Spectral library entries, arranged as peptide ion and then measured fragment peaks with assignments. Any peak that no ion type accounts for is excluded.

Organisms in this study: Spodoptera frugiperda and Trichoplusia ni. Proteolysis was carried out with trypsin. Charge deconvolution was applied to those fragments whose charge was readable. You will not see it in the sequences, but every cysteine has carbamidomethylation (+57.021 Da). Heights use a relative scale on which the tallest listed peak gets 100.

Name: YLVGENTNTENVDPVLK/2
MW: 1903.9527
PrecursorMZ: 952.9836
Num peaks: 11
129.103 10 y1-H2O
136.076 26 immonium Y
249.160 83 a2
260.197 12 y2
277.156 74 b2
456.318 100 y4
571.346 17 y5
784.462 15 y7
1128.584 23 y10
1343.674 18 y12
1529.754 23 y14
Chance of being right: 0.99

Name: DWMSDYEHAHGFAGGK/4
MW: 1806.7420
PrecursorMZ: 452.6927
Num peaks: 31
120.081 9 immonium F
129.102 13 y1-H2O
130.086 8 y1-NH3
136.076 26 immonium Y
147.113 10 y1
159.092 13 immonium W
175.072 5 internal SD-CO
186.124 4 y2-H2O
191.085 10 internal MS-CO
203.066 5 internal SD
204.134 9 y2
209.104 7 internal HA
219.080 5 internal MS
261.156 22 y3
267.109 5 internal EH
274.119 100 a2
284.102 17 b2-H2O
302.114 22 b2
332.193 23 y4
366.133 5 internal SDY
479.266 6 y5
536.284 34 y6
673.343 42 y7
744.380 33 y8
881.440 61 y9
992.467 13 y10-H2O
1010.485 16 y10
1173.545 49 y11
1288.572 42 y12
1357.593 14 y13-H2O
1375.605 97 y13
Chance of being right: 0.99